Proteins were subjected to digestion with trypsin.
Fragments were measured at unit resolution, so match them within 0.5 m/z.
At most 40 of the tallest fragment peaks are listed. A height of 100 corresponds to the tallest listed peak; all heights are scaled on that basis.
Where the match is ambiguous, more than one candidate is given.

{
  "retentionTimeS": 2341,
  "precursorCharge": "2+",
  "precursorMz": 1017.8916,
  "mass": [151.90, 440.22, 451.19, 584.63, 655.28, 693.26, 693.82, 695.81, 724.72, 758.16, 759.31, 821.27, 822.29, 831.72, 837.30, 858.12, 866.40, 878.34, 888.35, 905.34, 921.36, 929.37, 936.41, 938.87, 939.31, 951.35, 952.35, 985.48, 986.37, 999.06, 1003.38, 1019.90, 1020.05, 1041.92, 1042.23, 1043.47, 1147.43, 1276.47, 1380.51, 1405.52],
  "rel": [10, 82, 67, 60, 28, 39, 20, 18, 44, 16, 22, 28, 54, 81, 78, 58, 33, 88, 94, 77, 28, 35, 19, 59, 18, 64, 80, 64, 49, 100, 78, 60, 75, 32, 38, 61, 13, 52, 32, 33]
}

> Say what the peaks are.
888.35,b6
1003.38,b7
451.19,y4
951.35,b15^2
985.48,b7-18
1276.47,y11
986.37,b7-18 iso1
1405.52,y12
1380.51,b10
655.28,y6
821.27,b13^2
759.31,b5
1147.43,y10

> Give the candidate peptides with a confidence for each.
- K(gg)EEEEEDDDM(ox)GFGLFD | confident, 99%

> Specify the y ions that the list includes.
y4, y6, y10, y11 and y12.

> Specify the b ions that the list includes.
b5, b6, b7, b10, b13 and b15.

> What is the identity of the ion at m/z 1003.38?
The ion b7 gives the peak at m/z 1003.38; it corresponds to the first 7 residues (KEEEEED), charge 1+.

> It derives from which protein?
60S large subunit ribosomal protein P1 (A0A7L5NT36), residues 97 to 112.